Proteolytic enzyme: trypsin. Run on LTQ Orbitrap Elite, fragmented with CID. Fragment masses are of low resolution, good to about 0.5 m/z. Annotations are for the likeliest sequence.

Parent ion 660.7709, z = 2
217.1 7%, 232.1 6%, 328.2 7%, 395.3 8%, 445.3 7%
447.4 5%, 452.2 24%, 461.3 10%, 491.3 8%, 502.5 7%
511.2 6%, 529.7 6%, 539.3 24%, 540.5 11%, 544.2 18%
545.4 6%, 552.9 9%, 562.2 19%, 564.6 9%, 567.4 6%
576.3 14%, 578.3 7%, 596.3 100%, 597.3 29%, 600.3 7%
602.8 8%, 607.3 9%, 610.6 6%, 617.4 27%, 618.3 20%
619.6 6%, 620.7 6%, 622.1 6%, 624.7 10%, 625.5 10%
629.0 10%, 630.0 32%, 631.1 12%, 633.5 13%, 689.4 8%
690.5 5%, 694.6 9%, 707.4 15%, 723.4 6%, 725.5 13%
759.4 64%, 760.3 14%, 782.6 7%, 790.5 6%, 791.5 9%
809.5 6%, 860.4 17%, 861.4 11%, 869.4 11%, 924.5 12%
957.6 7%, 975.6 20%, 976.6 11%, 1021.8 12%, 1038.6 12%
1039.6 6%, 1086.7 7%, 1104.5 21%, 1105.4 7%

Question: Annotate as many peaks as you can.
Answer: 596.3 y6; 759.4 y7; 597.3 y6 iso1; 617.4 y11^2; 452.2 y4; 539.3 y5; 1104.5 y10; 562.2 b5; 544.2 b5-H2O; 860.4 y8; 760.3 y7 iso1; 869.4 b8; 861.4 y8 iso1; 461.3 b4; 552.9 y10^2; 395.3 y3; 328.2 b3-H2O; 217.1 b2; 578.3 y6-H2O; 1105.4 y10 iso1; 232.1 y2

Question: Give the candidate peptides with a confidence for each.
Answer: SEEDTYGSGYGR
ID confidence: high, 99%

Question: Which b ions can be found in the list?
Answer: b2, b4, b5 and b8.

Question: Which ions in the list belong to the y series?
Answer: y2, y3, y4, y5, y6, y7, y8, y10 and y11.

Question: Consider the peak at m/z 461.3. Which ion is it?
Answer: Assignment for m/z 461.3: b4, i.e. the first 4 residues (SEED), charge 1+.

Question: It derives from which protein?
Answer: Glycine-rich protein (A0A3B6RG09, Triticum aestivum), residues 167 to 178.